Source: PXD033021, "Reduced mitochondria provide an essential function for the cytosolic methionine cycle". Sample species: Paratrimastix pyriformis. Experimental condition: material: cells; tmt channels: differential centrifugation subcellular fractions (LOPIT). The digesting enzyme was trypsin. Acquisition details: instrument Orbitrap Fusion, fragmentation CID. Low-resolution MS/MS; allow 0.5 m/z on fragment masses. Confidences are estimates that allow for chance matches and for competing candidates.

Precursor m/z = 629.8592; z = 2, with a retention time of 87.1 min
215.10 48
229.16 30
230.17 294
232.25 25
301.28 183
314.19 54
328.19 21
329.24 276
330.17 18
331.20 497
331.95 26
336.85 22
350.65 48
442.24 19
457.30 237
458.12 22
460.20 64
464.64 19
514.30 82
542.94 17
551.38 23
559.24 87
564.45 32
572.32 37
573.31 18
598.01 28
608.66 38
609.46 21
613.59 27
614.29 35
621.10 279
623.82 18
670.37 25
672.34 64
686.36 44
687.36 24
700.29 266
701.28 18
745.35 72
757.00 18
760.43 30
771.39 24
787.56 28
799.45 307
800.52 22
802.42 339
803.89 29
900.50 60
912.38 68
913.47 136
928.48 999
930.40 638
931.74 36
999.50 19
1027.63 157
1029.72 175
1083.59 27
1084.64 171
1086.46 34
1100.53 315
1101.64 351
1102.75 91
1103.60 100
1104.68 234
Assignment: (+229.16)-VQGWVEVGR (prob. 0.99)
Mods: a TMT 6/10/11-plex tag on the N-terminus; Formula: C54[13C]4H92N15[15N]O15; Error: +0.5 ppm
Ions assigned:
  215.10 y2-NH3
  232.25 y2
  301.28 a1
  314.19 y3-NH3
  329.24 b1
  331.20 y3
  442.24 y4-H2O
  457.30 b2
  458.12 b2 13C
  460.20 y4
  514.30 b3
  559.24 y5
  621.10 p-H2O++
  672.34 a4
  700.29 b4
  701.28 b4 13C
  745.35 y6
  799.45 b5
  800.52 b5 13C
  802.42 y7
  900.50 a6
  912.38 y8-H2O
  913.47 y8-NH3
  928.48 b6
  930.40 y8
  1027.63 b7
  1084.64 b8